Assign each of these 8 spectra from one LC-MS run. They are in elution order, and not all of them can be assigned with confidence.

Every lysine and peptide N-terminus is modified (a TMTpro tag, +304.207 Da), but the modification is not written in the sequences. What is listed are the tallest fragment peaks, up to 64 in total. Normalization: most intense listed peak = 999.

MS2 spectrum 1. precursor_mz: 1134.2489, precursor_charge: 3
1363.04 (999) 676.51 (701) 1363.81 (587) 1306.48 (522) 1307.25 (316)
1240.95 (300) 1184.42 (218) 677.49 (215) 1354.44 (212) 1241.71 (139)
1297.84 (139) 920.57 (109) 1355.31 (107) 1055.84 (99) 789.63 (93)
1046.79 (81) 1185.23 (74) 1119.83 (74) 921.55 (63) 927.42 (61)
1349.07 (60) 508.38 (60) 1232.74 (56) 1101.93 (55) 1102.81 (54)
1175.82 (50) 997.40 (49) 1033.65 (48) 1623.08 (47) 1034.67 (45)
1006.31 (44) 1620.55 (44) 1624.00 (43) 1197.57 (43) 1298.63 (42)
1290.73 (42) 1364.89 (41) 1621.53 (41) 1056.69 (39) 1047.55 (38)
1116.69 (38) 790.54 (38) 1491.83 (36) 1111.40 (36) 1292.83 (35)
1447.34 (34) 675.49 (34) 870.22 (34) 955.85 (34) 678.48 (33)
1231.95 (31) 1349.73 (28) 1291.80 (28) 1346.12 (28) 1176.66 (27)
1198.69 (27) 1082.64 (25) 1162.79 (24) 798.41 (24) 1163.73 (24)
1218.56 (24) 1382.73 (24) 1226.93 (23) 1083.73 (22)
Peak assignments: 1363.04 = b24 2+, 676.51 = y4, 1306.48 = b23 2+, 1240.95 = b22 2+, 1184.42 = b21 2+, 677.49 = y4 iso1, 1354.44 = b24-H2O 2+, 1297.84 = b23-H2O 2+, 920.57 = y6, 1055.84 = b19 2+, 789.63 = y5, 921.55 = y6 iso1, 508.38 = y2, 1033.65 = y7, 1197.57 = b9, 1290.73 = y9, 790.54 = y5 iso1, 1491.83 = y26 2+, 1447.34 = b26 2+, 1291.80 = y9 iso1, 1198.69 = b9 iso1, 1082.64 = b8, 1162.79 = y8, 798.41 = b6, 1382.73 = b11, 1083.73 = b8 iso1
Proposed peptides:
  GGPPGQFHDNAN[Deamidated]GGQNGTVQEIMIPAGK	weak, 50%
  GGPPGQFHDNANGGQN[Deamidated]GTVQEIMIPAGK	very weak, 35%
  GGPPGQFHDNANGGQ[Deamidated]NGTVQEIMIPAGK	very weak, 5%
These differ only in where the modification sits.

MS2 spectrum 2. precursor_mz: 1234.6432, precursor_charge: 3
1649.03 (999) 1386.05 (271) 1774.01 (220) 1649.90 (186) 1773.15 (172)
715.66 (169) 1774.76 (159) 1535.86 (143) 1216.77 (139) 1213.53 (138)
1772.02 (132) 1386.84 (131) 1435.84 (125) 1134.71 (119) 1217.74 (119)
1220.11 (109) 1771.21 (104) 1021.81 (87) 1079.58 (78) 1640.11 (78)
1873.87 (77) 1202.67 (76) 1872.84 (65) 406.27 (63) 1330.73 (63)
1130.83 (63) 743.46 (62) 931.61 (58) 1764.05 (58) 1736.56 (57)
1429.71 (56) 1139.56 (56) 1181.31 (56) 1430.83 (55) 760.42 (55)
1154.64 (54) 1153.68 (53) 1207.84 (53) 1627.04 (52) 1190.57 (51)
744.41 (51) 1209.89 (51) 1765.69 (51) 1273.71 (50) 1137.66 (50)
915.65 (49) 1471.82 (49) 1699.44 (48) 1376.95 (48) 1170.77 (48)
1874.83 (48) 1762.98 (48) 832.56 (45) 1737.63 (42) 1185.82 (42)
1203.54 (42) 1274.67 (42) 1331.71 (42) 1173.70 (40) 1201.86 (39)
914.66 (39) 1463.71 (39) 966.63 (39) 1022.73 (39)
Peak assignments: 1649.03 = y31 2+, 1386.05 = y26 2+, 715.66 = y13 2+, 1535.86 = y29 2+, 1435.84 = y27 2+, 1079.58 = b18 2+, 406.27 = b1, 1130.83 = y21 2+, 743.46 = y7-NH3, 931.61 = b6, 1764.05 = b14-H2O, 1429.71 = y13, 1430.83 = y13 iso1, 760.42 = y7, 1273.71 = y12, 1471.82 = b25 2+, 832.56 = b5, 1274.67 = y12 iso1
Proposed peptides:
  TPETVVPTALELQ[Deamidated]PSTSTDRPVTSEPTSQATR	weak, 55%

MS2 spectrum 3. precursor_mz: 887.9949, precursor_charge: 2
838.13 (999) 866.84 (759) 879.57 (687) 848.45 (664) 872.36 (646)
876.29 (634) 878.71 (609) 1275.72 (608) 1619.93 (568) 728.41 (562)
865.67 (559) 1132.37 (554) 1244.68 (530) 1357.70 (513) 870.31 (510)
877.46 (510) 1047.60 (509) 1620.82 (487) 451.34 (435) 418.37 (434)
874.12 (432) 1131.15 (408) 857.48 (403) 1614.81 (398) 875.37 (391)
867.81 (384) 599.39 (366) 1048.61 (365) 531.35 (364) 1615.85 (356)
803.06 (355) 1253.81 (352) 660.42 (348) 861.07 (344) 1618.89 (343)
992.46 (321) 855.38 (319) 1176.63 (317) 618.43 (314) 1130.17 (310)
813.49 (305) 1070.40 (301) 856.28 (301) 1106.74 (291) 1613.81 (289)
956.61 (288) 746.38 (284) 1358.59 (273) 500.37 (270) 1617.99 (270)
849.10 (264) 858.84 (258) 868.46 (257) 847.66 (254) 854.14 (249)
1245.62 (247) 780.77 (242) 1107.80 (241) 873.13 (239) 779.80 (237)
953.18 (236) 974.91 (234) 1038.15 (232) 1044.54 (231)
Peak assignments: 878.71 = precursor-H2O 2+, 1275.72 = b9, 728.41 = y6, 1244.68 = y11, 1357.70 = y12, 1047.60 = b7, 418.37 = b1, 599.39 = y5, 1048.61 = b7 iso1, 531.35 = b2, 1176.63 = b8, 618.43 = b3, 1070.40 = y9, 1358.59 = y12 iso1, 500.37 = y4, 1245.62 = y11 iso1
Proposed peptides:
  LLSSLNDEVPEVR	very strong, 99%
Molecular formula: C71[13C]7H132N18[15N]2O26 | Intensity explained: 26% | Termini: one end was not made by the enzyme | Order not shown by the fragments: L5-D7, P10-R13

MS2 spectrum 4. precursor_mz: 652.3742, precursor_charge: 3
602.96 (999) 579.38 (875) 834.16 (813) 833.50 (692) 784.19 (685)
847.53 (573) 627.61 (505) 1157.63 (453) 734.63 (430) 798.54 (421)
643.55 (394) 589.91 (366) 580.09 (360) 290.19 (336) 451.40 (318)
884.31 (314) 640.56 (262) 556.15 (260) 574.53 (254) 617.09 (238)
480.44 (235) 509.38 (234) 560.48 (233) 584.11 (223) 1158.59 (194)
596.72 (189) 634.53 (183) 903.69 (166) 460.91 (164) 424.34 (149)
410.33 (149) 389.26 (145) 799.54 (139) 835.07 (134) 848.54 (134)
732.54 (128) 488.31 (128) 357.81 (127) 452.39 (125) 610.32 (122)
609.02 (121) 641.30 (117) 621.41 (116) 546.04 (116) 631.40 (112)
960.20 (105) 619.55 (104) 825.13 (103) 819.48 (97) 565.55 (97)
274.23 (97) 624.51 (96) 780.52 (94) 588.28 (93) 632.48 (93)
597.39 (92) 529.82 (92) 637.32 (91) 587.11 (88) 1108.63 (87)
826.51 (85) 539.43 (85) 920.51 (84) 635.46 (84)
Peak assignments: 579.38 = b9 2+, 833.50 = b14 2+, 784.19 = b13 2+, 847.53 = b6, 1157.63 = b9, 734.63 = b12 2+, 798.54 = y8, 290.19 = y3, 884.31 = b15 2+, 574.53 = b3, 1158.59 = b9 iso1, 903.69 = b16-H2O 2+, 389.26 = y4, 799.54 = y8 iso1, 848.54 = b6 iso1, 732.54 = b5, 488.31 = y5, 819.48 = a6, 780.52 = y8-H2O, 529.82 = b8 2+, 1108.63 = y11
Proposed peptides:
  VAVSADPNVPNVVVTGL	very strong, 99%
Molecular formula: C81[13C]7H148N20[15N]2O27 | Intensity explained: 42% | Termini: one end was not made by the enzyme | Order not shown by the fragments: V1-V3, S4-A5, P7-N8, P10-V12, G16-L17

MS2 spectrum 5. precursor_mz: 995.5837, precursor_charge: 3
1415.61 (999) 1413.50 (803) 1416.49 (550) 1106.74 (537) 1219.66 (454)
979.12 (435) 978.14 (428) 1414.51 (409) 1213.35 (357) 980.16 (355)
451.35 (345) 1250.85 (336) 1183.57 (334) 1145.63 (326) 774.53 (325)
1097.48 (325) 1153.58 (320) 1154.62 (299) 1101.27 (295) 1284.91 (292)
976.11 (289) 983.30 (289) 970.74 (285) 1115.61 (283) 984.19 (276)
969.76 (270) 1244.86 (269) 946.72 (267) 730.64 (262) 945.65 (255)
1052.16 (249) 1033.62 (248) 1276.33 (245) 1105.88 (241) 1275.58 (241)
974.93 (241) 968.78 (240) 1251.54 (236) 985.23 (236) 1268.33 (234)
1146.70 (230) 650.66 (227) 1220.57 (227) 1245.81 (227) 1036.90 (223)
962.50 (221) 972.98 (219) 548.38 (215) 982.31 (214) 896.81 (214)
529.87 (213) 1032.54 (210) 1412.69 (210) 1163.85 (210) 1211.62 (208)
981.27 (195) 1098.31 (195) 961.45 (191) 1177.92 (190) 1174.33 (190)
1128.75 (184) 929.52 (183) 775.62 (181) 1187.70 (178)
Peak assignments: 1219.66 = b19 2+, 451.35 = y1, 1145.63 = y7, 774.53 = b4, 1244.86 = y8, 945.65 = b6, 1146.70 = y7 iso1, 1245.81 = y8 iso1, 548.38 = y2, 1032.54 = y6, 1163.85 = y18 2+, 961.45 = y5, 1128.75 = y7-NH3, 775.62 = b4 iso1
Proposed peptides:
  LQLN[Deamidated]GNLQLELAQVLAQERPK	weak, 60%

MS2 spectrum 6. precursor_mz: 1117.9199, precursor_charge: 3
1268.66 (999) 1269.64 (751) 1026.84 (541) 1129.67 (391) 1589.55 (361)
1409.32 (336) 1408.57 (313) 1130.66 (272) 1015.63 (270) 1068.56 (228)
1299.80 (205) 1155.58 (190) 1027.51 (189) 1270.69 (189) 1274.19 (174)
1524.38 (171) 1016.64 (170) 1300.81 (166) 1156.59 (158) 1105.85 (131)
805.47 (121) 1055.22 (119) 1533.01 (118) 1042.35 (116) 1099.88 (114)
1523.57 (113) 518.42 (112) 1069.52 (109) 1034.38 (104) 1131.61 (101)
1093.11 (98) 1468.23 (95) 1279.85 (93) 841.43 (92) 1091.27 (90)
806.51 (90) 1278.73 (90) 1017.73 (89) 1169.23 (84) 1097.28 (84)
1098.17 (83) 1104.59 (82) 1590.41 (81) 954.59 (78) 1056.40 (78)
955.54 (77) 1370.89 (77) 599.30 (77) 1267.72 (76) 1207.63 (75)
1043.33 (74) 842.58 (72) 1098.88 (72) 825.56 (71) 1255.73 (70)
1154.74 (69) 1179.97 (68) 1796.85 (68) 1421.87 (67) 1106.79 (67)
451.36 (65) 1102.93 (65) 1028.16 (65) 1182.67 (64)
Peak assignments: 1268.66 = b9, 1269.64 = b9 iso1, 1026.84 = b17 2+, 1129.67 = y10, 1589.55 = b28 2+, 1408.57 = b25-H2O 2+, 1130.66 = y10 iso1, 1015.63 = y9, 1299.80 = y12, 1155.58 = b8, 1274.19 = b22 2+, 1016.64 = y9 iso1, 1300.81 = y12 iso1, 1156.59 = b8 iso1, 805.47 = y7, 1533.01 = b27 2+, 518.42 = y4, 1468.23 = b26 2+, 1169.23 = b20 2+, 1370.89 = y13, 599.30 = y5-H2O
Proposed peptides:
  AFADAM[Oxidation]EVIPSTLAEN[Deamidated]AGLNPISTVTELR	weak, 50%
  AFADAM[Oxidation]EVIPSTLAENAGLN[Deamidated]PISTVTELR	very weak, 20%
  AFADAM[Oxidation]EVIPSTLAENAGLNPISTVTELR as its M+1 isotope	very weak, 5%

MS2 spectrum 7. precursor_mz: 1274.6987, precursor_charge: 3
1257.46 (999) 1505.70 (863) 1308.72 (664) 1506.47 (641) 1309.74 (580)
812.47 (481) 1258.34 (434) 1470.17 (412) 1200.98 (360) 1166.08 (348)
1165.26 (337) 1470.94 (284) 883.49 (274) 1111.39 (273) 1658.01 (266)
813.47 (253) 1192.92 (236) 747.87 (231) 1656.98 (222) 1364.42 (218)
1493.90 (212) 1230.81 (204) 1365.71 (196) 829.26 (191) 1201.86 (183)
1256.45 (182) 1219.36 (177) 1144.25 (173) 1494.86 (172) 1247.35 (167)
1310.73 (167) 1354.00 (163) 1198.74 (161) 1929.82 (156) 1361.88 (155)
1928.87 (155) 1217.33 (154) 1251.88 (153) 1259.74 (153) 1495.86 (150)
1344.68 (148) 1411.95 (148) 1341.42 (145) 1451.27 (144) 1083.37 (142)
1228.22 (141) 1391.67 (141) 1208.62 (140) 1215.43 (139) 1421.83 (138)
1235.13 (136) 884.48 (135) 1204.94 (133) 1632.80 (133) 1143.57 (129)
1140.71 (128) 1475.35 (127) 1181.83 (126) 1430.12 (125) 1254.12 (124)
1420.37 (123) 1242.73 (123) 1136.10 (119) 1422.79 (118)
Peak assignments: 1257.46 = b20 2+, 1505.70 = b26 2+, 1308.72 = y14, 1309.74 = y14 iso1, 812.47 = y8, 1470.17 = b25 2+, 1200.98 = b19 2+, 883.49 = y9, 1658.01 = b12 iso1, 813.47 = y8 iso1, 1656.98 = b12, 1493.90 = b11, 829.26 = b12 2+, 1144.25 = b18 2+, 1494.86 = b11 iso1, 1251.88 = b9, 1341.42 = b22 2+, 1083.37 = y22 2+, 1421.83 = y15, 884.48 = y9 iso1, 1140.71 = y12, 1420.37 = b24 2+, 1422.79 = y15 iso1
Proposed peptides:
  LLHINATALLEYPEYSGPLLPASAVAPGPSALDR as its M+1 isotope	moderate, 75%
  LLHIN[Deamidated]ATALLEYPEYSGPLLPASAVAPGPSALDR	very weak, 10%
The 1 Da shift has two readings: isotope or deamidation.

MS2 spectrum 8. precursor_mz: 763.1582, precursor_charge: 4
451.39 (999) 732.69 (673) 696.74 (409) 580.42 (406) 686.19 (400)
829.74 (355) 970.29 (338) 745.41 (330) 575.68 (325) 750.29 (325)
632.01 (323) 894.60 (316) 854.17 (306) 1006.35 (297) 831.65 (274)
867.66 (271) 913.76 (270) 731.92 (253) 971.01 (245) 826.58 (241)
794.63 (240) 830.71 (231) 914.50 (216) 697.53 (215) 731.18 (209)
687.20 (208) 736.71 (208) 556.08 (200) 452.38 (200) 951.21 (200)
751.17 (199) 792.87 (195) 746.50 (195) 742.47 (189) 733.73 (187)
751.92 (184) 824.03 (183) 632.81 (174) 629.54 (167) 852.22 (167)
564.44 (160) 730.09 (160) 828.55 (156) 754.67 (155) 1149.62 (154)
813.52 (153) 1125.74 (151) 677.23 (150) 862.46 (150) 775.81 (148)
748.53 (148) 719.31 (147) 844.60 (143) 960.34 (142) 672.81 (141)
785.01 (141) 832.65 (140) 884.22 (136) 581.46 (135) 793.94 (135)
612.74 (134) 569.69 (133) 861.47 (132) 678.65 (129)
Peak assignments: 451.39 = y1, 580.42 = y2, 686.19 = y9 2+, 829.74 = y12 2+, 970.29 = b14 2+, 750.29 = y10 2+, 913.76 = b13 2+, 731.92 = b10 2+, 826.58 = b4, 452.38 = y1 iso1, 1149.62 = b7, 775.81 = b11 2+, 581.46 = y2 iso1
Proposed peptides:
  WFSTPLLLEASEFLAEDSQEK as its M+1 isotope	very strong, 98%
Molecular formula: C128[13C]14H216N26[15N]4O43 | Intensity explained: 29% | Order not shown by the fragments: W1-T4, P5-L7, L8-E9, A15-Q19

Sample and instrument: Origin (species): Homo sapiens. Conditions of this sample: strain: HEK293T; material: cultured cells; extract: AHA-labelled newly synthesized proteins, streptavidin enrichment. The enzyme used for digestion was trypsin. Peptides were fragmented with CID and the spectra were recorded on Orbitrap Fusion Lumos. Fragment m/z values are accurate only to about 0.5.